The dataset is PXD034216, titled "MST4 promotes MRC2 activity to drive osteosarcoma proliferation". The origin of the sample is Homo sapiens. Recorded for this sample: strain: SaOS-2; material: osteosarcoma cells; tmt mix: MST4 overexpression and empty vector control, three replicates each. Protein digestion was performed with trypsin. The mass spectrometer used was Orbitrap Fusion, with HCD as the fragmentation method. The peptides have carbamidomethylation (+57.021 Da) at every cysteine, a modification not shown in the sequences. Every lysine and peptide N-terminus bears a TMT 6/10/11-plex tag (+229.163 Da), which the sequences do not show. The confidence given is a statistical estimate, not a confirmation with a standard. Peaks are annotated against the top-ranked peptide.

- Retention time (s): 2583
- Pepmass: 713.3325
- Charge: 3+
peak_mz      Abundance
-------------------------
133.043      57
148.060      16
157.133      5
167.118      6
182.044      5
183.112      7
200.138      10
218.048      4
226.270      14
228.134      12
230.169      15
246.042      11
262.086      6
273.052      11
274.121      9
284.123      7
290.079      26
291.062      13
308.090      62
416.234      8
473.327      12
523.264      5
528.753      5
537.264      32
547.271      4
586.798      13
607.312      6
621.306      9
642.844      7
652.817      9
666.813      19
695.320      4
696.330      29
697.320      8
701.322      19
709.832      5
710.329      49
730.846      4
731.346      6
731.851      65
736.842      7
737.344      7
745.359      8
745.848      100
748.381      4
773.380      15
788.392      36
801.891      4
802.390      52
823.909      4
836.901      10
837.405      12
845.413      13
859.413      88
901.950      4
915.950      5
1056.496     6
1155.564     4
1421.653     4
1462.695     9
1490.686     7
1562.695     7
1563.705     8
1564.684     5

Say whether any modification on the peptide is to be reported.
Modifications to report: none.

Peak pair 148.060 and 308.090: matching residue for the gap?
Here the gap is 160.030, a match for cysteine (C) with carbamidomethylation with its residue mass of 160.031.

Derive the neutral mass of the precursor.
Neutral mass: 2136.976 Da; formula: (m/z − 1.00728) × 3.

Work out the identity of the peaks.
y1 +E at 148.060, y2 +C at 308.090, b2 +GE at 416.234, b3 +M at 547.271, b8++ at 537.264, b9++ +V at 586.798, b10++ +C at 666.813, b11++ +S at 710.329, b12 +A at 1490.686, b12++ at 745.848, b13++ +L at 802.390, b14++ +N at 859.413, b15++ +L at 915.950, y2-H2O at 290.079, y6-H2O at 701.322, b5-NH3 at 773.380, b8-NH3 at 1056.496, b8-NH3++ at 528.753, b9-NH3 at 1155.564, b12-H2O++ at 736.842, a12 at 1462.695, internal LN-CO at 200.138, internal LN at 228.134, internal LC at 274.121, internal PGE at 284.123, Imm-C(cam) at 133.043, cleaved tag at 230.169, b12-H2O++ M+1 at 737.344

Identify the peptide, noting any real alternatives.
GEMSRPGEVCSALNLCE
Conf.: 99%

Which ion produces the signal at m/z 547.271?
m/z 547.271 is due to b3, that is, the first 3 residues (GEM), charge 1+.

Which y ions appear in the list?
y1 and y2.